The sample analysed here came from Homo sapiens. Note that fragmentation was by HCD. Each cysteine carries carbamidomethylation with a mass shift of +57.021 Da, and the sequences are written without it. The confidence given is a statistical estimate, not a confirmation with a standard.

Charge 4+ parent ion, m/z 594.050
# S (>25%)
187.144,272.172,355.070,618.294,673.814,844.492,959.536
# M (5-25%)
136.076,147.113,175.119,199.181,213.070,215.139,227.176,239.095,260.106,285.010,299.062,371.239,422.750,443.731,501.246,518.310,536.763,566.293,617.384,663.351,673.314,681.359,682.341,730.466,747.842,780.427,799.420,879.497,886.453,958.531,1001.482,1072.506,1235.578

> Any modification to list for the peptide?
No, there is none to report.

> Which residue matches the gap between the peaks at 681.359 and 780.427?
That is a gap of 99.068, so it matches valine (V) (residue mass 99.068).

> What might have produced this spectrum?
{"TLGPPSQVVMQYADSGSHFVPR": "99%"}

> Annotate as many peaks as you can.
187.144 -> a2 | 618.294 -> y11^2+ | 673.814 -> y12-NH3^2+ | 272.172 -> y2 | 780.427 -> b8 | 536.763 -> y10^2+ | 681.359 -> b7 | 1001.482 -> y9 | 136.076 -> imm(Y) | 747.842 -> y13^2+ | 886.453 -> y8 | 215.139 -> b2 | 443.731 -> y8^2+ | 260.106 -> int(MQ) | 1235.578 -> y11 | 1072.506 -> y10 | 518.310 -> y4 | 799.420 -> y7 | 673.314 -> y12-H2O^2+ | 371.239 -> y3 | 501.246 -> y9^2+ | 879.497 -> b9 | 663.351 -> b7-H2O | 175.119 -> y1